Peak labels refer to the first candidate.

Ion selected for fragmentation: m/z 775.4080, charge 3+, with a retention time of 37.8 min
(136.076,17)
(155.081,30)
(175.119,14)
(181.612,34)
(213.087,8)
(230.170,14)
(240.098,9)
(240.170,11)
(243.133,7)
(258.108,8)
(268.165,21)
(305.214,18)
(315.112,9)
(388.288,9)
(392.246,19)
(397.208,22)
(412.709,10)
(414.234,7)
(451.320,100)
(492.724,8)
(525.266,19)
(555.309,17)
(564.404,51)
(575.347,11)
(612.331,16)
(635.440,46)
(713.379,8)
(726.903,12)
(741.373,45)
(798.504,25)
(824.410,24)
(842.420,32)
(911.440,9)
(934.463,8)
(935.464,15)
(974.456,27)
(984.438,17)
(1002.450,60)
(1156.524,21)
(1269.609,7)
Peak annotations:
y1 +K(+304.21)	451.320
y2 +I	564.404
y3 +A	635.440
y4 +Y	798.504
b1 +(+304.21)-S	392.246
b2 +Y	555.309
b3 +G	612.331
b4 +E	741.373
b5 +T	842.420
b6 +C(+57.02)	1002.450
b8 +PG	1156.524
b9 +L	1269.609
b5-H2O	824.410
b6-H2O	984.438
a4	713.379
a6	974.456
internal-PG	155.081
internal-EQ-H2O	240.098
internal-LE	243.133
internal-EQ	258.108
internal-PGL	268.165
internal-C(+57.02)PG	315.112
internal-PGLE	397.208
internal-PGLEQ	525.266
imm. Y	136.076
tag ion	305.214
Top hit: (+304.21)-SYGETC(+57.02)PGLEQYAIK(+304.21)
Assignment confidence: 0.99
Alternatives: -
Calculated monoisotopic mass: 2323.2015 Da
Precursor error: +0.3 ppm
Share of listed intensity explained: 80%
Cleavages seen: 12 of 14
Protein: T-complex protein 1 subunit theta (CCT8, P50990)
Specificity: one end was not made by the enzyme
Residues the ladder does not order: P7-G8, E10-Q11

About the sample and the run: The specimen is from Homo sapiens. Conditions of this sample: material: Merkel cell carcinoma cells. Peptides were generated by digestion with trypsin. Which instrument and fragmentation? Orbitrap Eclipse and HCD.